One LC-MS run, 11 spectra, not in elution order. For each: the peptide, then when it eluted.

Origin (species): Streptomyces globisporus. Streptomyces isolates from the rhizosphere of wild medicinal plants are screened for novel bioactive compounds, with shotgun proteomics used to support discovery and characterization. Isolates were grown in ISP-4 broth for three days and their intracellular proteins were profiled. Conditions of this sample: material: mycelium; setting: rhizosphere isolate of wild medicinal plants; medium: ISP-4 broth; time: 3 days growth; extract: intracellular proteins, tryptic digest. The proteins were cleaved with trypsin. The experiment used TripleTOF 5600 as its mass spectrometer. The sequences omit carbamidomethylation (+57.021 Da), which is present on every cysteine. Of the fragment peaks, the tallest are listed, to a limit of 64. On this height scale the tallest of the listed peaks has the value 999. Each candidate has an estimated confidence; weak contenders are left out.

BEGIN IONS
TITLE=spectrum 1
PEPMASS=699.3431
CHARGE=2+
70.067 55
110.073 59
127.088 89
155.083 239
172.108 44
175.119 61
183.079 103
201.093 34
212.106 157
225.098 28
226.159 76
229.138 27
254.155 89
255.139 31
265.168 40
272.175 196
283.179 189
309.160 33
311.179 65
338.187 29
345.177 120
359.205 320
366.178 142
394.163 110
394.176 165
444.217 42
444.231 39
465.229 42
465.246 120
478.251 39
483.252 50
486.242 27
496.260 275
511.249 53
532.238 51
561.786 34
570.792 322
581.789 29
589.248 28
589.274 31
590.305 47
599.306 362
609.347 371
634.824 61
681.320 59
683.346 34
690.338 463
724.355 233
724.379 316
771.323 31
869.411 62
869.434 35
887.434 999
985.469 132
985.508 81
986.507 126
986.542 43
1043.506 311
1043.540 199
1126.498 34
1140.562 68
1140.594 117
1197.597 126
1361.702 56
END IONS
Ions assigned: 175.119 is y1 +R, 272.175 is y2 +P, 359.205 is y3 +S, 496.260 is y4 +H, 609.347 is y5 +I, 724.379 is y6 +D, 887.434 is y7 +Y, 444.217 is y7++, 986.507 is y8 +V, 1043.540 is y9 +G, 1140.594 is y10 +P, 570.792 is y10++, 1197.597 is y11 +G, 599.306 is y11++, 634.824 is y12++ +A, 511.249 is b6, 1126.498 is b11, 478.251 is y4-H2O, 869.434 is y7-H2O, 561.786 is y10-H2O++, 590.305 is y11-H2O++, 183.079 is b2-H2O, 394.176 is b5-H2O, 771.323 is b8-H2O, 690.338 is parent-H2O++, 127.088 is int GP-CO, 155.083 is int GP, 225.098 is int HS, 366.178 is int DIH, 532.238 is int PGVYD, 70.067 is imm(P), 110.073 is imm(H)
Leading candidate: EAGPGVYDIHSPR (confidence 0.99)
RT (min): 18.4

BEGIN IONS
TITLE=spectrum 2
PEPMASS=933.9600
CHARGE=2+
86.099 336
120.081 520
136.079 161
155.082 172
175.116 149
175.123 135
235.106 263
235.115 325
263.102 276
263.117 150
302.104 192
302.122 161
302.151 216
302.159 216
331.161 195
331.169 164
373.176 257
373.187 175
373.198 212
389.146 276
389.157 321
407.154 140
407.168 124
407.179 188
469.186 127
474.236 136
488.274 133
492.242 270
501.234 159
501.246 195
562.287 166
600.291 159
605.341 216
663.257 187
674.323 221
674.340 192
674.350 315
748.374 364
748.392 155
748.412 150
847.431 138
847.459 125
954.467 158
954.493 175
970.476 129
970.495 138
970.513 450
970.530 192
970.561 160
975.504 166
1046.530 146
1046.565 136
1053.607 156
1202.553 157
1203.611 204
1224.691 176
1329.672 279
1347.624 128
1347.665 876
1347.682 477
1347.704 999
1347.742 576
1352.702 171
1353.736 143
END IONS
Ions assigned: 562.287 is y6, 748.392 is y8 +SV, 847.459 is y9 +V, 975.504 is y10 +Q, 1046.565 is y11 +A, 1347.682 is y14 +PGF, 674.350 is y14++, 263.102 is b2 +DF, 407.154 is b4 +SG, 674.323 is b7 +LPG, 1329.672 is y14-H2O, 389.146 is b4-H2O, 235.106 is a2, 302.151 is int PGF, 373.187 is int PGFA, 501.246 is int PGFAQ, 86.099 is imm(L/I), 120.081 is imm(F)
Leading candidate: DFSGLPGFAQVSVTDAAGK (confidence 0.99)
RT (min): 37.4

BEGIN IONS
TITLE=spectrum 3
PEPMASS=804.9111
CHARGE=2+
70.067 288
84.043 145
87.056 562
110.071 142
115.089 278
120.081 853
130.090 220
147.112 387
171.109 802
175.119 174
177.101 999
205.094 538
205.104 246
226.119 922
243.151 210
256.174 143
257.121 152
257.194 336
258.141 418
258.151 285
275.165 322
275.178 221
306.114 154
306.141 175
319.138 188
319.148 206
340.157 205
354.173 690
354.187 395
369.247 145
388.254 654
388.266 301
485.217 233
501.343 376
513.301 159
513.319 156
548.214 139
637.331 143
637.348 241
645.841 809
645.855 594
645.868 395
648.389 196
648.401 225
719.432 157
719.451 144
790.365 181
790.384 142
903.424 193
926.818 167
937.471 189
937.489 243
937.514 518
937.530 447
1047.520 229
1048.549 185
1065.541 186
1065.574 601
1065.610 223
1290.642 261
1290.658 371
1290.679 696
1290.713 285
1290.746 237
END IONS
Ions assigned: 147.112 is y1 +K, 275.165 is y2 +Q, 388.254 is y3 +L, 501.343 is y4 +I, 648.401 is y5 +F, 719.451 is y6 +A, 937.514 is y8 +MS, 1065.574 is y9 +Q, 1290.679 is y11 +PQ, 645.841 is y11++, 205.094 is b2 +GF, 319.138 is b3 +N, 258.141 is y2-NH3, 1048.549 is y9-NH3, 637.331 is y11-NH3++, 177.101 is a2, 306.141 is int SAF, 340.157 is int NPQ, 354.173 is int PQQ, 485.217 is int PQQM, 70.067 is imm(P), 84.043 is imm(Q-NH3), 87.056 is imm(N), 120.081 is imm(F)
Leading candidate: GFNPQQMSAFILQK (confidence 0.99)
RT (min): 38.5

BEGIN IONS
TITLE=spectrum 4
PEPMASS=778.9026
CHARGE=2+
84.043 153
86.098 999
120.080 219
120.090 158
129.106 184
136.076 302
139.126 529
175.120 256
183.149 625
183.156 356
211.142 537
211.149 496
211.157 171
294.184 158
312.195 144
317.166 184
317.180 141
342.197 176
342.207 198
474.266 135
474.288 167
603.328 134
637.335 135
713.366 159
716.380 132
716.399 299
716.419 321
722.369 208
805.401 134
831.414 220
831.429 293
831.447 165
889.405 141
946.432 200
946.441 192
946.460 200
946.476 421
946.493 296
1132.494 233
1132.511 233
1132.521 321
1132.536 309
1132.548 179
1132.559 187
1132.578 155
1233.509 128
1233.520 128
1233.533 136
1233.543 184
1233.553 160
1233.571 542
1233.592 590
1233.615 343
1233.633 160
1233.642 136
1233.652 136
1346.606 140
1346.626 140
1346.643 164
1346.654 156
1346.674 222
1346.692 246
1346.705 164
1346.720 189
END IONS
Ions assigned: 175.120 is y1 +R, 474.288 is y3 +WI, 603.328 is y4 +E, 716.399 is y5 +L, 831.429 is y6 +D, 946.460 is y7 +D, 1132.548 is y8 +W, 1233.592 is y9 +T, 1346.674 is y10 +L, 722.369 is y11++ +P, 211.142 is b2 +LP, 713.366 is y11-H2O++, 183.149 is a2, 294.184 is int PLT-H2O, 312.195 is int PLT, 86.098 is imm(L/I)
Leading candidate: LPLTWDDLEWIR (confidence 0.99)
RT (min): 46.2

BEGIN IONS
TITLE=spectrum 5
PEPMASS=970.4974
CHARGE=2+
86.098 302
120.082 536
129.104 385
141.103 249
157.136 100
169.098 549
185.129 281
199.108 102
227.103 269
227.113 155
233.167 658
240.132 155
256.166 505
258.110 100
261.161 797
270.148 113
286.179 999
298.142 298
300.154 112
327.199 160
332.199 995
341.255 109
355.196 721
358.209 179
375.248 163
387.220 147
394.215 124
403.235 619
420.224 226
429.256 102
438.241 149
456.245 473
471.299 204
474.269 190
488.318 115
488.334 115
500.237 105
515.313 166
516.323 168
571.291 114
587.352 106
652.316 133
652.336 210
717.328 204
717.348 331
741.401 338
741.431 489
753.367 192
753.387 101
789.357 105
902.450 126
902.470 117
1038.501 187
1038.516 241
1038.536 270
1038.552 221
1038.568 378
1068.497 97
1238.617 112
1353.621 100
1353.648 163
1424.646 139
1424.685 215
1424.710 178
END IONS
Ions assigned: 286.179 is y3 +PAV, 387.220 is y4 +T, 515.313 is y5 +K, 741.401 is y7 +PE, 1038.552 is y10 +PAE, 1238.617 is y12 +AE, 1353.648 is y13 +D, 1424.685 is y14 +A, 261.161 is b2 +FL, 332.199 is b3 +A, 403.235 is b4 +A, 516.323 is b5 +L, 587.352 is b6 +A, 902.470 is b9 +DAE, 233.167 is a2, 256.166 is int LAA, 258.110 is int ADA, 298.142 is int AEP, 300.154 is int LAD, 355.196 is int PEK, 456.245 is int PEKT, 86.098 is imm(L/I), 120.082 is imm(F)
Leading candidate: FLAALADAEPAEPEKTPAV (confidence 0.99)
RT (min): 33.2

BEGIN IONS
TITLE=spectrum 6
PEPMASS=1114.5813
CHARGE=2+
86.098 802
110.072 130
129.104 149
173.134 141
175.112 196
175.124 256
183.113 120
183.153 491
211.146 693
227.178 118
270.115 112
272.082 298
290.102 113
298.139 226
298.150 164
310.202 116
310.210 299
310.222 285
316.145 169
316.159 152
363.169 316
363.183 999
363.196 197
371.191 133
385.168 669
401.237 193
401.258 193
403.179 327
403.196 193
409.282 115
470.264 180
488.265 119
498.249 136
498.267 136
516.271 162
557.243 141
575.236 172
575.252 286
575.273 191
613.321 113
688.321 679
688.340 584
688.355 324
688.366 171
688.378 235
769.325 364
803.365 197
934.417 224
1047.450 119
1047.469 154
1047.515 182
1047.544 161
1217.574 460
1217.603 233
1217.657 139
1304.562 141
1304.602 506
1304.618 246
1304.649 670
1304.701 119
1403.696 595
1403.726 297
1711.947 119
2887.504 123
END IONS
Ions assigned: 363.183 is y3 +GMR, 575.252 is y5 +PD, 688.340 is y6 +L, 803.365 is y7 +D, 934.417 is y8 +M, 1047.515 is y9 +L, 1217.603 is y11 +GL, 1304.649 is y12 +S, 1403.696 is y13 +V, 316.145 is b3 +LSD, 403.179 is b4 +S, 516.271 is b5 +I, 613.321 is b6 +P, 557.243 is y5-H2O, 183.113 is b2-H2O, 298.139 is b3-H2O, 385.168 is b4-H2O, 498.249 is b5-H2O, 211.146 is int IP, 227.178 is int LL, 409.282 is int PIVV, 86.098 is imm(L/I)
Leading candidate: LSDSIPIVVSGLLMDLPDGMR (confidence 0.99)
RT (min): 55.4

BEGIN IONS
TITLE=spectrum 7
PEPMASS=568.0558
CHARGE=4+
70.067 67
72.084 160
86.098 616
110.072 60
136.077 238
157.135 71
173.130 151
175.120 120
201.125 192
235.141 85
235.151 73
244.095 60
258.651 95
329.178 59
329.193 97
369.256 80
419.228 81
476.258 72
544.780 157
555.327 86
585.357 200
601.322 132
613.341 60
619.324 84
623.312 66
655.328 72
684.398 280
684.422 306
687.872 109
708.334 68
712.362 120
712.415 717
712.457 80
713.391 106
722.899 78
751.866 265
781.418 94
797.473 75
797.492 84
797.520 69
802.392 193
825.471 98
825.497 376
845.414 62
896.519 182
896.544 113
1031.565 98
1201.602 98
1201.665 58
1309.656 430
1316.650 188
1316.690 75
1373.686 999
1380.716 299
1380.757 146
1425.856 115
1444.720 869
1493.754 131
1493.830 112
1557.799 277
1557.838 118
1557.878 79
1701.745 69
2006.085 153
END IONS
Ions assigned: 175.120 is y1 +R, 619.324 is y5, 845.414 is y7 +PE, 544.780 is y9++ +SR, 601.322 is y10++ +I, 1316.650 is y11 +D, 1373.686 is y12 +G, 1444.720 is y13 +A, 1557.799 is y14 +L, 258.651 is b4++, 613.341 is b5 +P, 712.415 is b6 +V, 825.497 is b7 +L, 896.544 is b8 +A, 555.327 is y5-CH4SO, 781.418 is y7-CH4SO, 1380.716 is y13-CH4SO, 235.141 is a2, 684.422 is a6, 173.130 is int IS-CO, 201.125 is int IS, 244.095 is int AGD, 70.067 is imm(P), 86.098 is imm(L/I), 136.077 is imm(Y)
Leading candidate: YVRPPVLAGDISRPEPM[Oxidation]TVR (confidence 0.98)
RT (min): 28.8

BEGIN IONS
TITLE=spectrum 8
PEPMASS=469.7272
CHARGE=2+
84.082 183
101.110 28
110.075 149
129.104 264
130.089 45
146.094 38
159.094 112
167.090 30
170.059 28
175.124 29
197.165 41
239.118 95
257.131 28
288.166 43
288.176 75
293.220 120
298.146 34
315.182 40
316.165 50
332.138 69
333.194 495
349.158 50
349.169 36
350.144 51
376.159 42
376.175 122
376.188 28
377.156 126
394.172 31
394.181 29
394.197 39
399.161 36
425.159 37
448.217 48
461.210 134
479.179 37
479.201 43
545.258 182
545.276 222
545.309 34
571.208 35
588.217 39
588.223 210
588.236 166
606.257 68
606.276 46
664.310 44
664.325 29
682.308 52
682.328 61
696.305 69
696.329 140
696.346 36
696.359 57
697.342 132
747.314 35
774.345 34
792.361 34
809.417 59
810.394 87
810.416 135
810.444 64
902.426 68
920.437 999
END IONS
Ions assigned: 333.194 is y2 +WK, 448.217 is y3 +D, 545.276 is y4 +P, 682.328 is y5 +H, 810.394 is y6 +Q, 394.181 is b3 +QQH, 606.257 is b5 +PD, 315.182 is y2-H2O, 316.165 is y2-NH3, 664.325 is y5-H2O, 239.118 is b2-H2O, 376.175 is b3-H2O, 377.156 is b3-NH3, 774.345 is b6-H2O, 461.210 is parent-NH3++, 350.144 is int HPD, 159.094 is imm(W)
Leading candidate: QQHPDWK (confidence 0.99)
RT (min): 8.7

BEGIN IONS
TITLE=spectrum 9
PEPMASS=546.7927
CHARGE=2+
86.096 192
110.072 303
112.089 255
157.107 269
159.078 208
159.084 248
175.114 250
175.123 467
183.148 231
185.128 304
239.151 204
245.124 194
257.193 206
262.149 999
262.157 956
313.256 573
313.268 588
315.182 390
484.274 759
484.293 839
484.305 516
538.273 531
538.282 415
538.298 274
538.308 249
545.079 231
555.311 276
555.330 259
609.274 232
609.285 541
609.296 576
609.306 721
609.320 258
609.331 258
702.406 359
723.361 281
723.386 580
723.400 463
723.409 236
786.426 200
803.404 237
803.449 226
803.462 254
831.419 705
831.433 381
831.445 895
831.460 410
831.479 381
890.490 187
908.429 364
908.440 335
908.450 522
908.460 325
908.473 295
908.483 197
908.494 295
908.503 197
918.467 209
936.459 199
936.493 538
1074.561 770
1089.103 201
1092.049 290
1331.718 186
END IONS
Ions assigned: 262.149 is y2 +SR, 609.296 is y5 +AFE, 936.493 is y8 +LVD, 484.293 is b4, 555.330 is b5 +A, 702.406 is b6 +F, 831.433 is b7 +E, 918.467 is b8 +S, 245.124 is y2-NH3, 538.298 is b5-NH3, 803.449 is a7, 538.282 is parent-NH3++, 86.096 is imm(L/I), 112.089 is imm(R-NH3)
Leading candidate: RLVDAFESR (confidence 0.99)
RT (min): 19.5

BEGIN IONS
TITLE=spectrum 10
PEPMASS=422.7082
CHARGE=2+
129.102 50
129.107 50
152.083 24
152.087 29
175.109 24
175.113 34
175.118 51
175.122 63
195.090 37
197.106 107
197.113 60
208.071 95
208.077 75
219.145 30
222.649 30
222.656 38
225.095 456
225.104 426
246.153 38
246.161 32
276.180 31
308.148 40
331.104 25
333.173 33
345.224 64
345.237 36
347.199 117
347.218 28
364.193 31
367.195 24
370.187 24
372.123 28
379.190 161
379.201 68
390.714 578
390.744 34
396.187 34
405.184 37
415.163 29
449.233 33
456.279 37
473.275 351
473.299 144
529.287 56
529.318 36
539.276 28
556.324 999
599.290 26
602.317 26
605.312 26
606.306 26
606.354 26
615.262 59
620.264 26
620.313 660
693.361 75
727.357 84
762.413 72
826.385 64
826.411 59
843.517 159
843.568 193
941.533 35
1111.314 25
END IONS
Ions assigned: 175.118 is y1 +R, 246.153 is y2 +A, 345.224 is y3 +V, 473.275 is y4 +Q, 620.313 is y5 +M[Oxidation], 379.190 is y6++ +H, 225.095 is b2 +SH, 372.123 is b3 +M[Oxidation], 197.106 is a2
Leading candidate: SHM[Oxidation]QVAR (confidence 0.99)
RT (min): 3.3

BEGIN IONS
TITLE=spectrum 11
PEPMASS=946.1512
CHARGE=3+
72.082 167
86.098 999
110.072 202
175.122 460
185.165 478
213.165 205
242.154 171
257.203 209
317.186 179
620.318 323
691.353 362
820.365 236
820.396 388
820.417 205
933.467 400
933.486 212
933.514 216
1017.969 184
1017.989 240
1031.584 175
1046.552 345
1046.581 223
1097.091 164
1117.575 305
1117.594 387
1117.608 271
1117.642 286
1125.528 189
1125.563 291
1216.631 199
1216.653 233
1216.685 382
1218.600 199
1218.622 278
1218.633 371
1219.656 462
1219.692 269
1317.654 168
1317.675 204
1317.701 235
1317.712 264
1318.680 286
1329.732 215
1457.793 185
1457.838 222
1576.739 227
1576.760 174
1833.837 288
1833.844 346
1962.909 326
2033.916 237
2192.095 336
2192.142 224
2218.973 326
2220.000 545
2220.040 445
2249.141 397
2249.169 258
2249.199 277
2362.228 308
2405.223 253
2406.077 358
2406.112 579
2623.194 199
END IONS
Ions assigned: 175.122 is y1 +R, 620.318 is y6, 691.353 is y7 +A, 820.396 is y8 +E, 933.486 is y9 +I, 1046.552 is y10 +L, 1117.608 is y11 +A, 1216.685 is y12 +V, 1329.732 is y13 +L, 1457.793 is y14 +Q, 1097.091 is y21++, 1125.563 is y22++ +G, 2405.223 is b23, 185.165 is a2, 72.082 is imm(V), 86.098 is imm(L/I), 110.072 is imm(H)
Leading candidate: IVCTLGPAVDSHEQLVALIEAGMSVAR (confidence 0.99)
RT (min): 50.0